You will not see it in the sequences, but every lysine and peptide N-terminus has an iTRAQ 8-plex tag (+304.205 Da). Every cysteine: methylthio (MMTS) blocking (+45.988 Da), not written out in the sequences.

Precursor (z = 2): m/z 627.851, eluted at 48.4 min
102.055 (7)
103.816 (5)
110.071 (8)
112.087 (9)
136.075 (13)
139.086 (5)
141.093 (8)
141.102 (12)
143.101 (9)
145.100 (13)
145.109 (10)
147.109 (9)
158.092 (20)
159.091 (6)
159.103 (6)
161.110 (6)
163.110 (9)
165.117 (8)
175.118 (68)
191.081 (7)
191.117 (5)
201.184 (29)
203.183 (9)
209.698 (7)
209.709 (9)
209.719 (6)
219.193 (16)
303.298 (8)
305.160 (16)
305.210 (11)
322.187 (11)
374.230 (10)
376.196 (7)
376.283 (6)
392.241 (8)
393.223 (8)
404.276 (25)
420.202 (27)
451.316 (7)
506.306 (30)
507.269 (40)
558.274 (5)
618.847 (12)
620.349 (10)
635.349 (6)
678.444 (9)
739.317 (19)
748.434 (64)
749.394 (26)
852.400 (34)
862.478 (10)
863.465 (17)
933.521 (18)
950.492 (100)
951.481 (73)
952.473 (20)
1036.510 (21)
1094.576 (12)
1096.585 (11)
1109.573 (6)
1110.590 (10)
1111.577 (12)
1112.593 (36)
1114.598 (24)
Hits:
  SDLELAFR 99%
Modifications: only the fixed ones; Calculated monoisotopic mass: 1253.6923 Da; Bond coverage: 7 of 7; Organism: Triticum aestivum; Measured neutral mass: 1253.687 Da; Residues whose order the peaks leave open: none
Ion assignments: {"immonium E": 102.06, "immonium R-NH3": 112.09, "y1-NH3": 158.09, "y1": 175.12, "y2-NH3": 305.16, "tag ion": 305.21, "y2": 322.19, "y3-NH3": 376.20, "b1": 392.24, "y3": 393.22, "y4": 506.31, "b2": 507.27, "precursor-H2O++": 618.85, "b3": 620.35, "y5": 635.35, "y6": 748.43, "b4": 749.39, "b5": 862.48, "y7": 863.47, "b6": 933.52}

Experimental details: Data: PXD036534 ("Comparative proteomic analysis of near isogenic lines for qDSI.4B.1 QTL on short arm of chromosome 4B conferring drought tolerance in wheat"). Taxon: Triticum aestivum. Cleaved with trypsin. Spectrometer: Q Exactive HF.